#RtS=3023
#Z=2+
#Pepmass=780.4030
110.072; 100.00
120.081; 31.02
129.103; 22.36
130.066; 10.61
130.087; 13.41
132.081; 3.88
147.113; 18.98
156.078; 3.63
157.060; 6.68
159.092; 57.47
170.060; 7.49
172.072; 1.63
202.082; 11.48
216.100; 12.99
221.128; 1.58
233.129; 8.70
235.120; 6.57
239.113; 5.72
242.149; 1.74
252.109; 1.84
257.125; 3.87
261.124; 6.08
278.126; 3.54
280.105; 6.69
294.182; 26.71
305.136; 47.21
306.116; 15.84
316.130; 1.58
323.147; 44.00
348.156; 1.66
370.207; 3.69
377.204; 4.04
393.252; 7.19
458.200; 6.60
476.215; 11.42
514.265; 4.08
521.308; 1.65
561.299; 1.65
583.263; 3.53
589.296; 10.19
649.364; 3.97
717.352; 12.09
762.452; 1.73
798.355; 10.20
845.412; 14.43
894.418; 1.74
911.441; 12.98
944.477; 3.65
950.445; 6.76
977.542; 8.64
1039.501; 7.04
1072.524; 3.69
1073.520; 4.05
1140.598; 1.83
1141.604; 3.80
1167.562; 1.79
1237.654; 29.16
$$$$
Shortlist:
- ANHPYSQLQQVFK	0.99
Modified residues: none
Formula: C71H106N20O20
Monoisotopic mass: 1558.7892 Da
Precursor mass error: +1.4 ppm
Order taken from the database: A1-H3, S6-Q7
What each peak is: y1 +K (147.113); y2 +F (294.182); y3 +V (393.252); y4 +Q (521.308); y5 +Q (649.364); y6 +L (762.452); y8 +SQ (977.542); y9 +Y (1140.598); y10 +P (1237.654); b3 +ANH (323.147); b5 +PY (583.263); b7 +SQ (798.355); b8 +L (911.441); b9 +Q (1039.501); b10 +Q (1167.562); y1-18 (129.103); y1-17 (130.087); b3-18 (305.136); b3-17 (306.116); b8-17 (894.418); SQ internal (216.100); PY-28 internal (233.129); HP internal (235.120); QL internal (242.149); NH internal (252.109); QQ internal (257.125); PY internal (261.124); PYS internal (348.156); QLQ internal (370.207); PYSQ internal (476.215); PYSQL internal (589.296); Imm-H (110.072); Imm-F (120.081)

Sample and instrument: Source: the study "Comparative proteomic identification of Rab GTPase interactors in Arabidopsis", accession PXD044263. The sample derives from Arabidopsis thaliana. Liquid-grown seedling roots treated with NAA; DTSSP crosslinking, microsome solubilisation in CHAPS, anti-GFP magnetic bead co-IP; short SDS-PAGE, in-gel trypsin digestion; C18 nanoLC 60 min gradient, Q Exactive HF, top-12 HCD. Protease: trypsin.